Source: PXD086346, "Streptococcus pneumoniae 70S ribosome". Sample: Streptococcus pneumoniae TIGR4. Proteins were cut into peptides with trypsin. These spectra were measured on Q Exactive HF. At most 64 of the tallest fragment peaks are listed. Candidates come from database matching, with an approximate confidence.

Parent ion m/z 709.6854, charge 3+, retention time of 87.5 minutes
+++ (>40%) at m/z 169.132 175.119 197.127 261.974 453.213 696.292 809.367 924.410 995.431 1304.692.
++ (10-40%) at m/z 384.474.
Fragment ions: [(169.132, "int. VP-CO"), (175.119, "y1+"), (197.127, "int. VP"), (453.213, "y3+"), (696.292, "y5+"), (809.367, "y6+"), (924.410, "y7+"), (995.431, "y8+")]
Rank 1: FQGIDYVPVIADIQDYDR (confidence 90%)
Molecular formula: C97H143N23O31
Precursor mass error: +1.1 ppm
Explained intensity: 82%
Cleavages seen: 6 of 17
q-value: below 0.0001
From protein: Capsular polysaccharide biosynthesis protein (SP_0103, A0A0H2UMZ0)
Position in protein: 341-358
Protein's organism: Streptococcus pneumoniae
Measured neutral mass: 2126.034 Da
Stretches of unproven order: F1-I10, Q14-D15, Y16-D17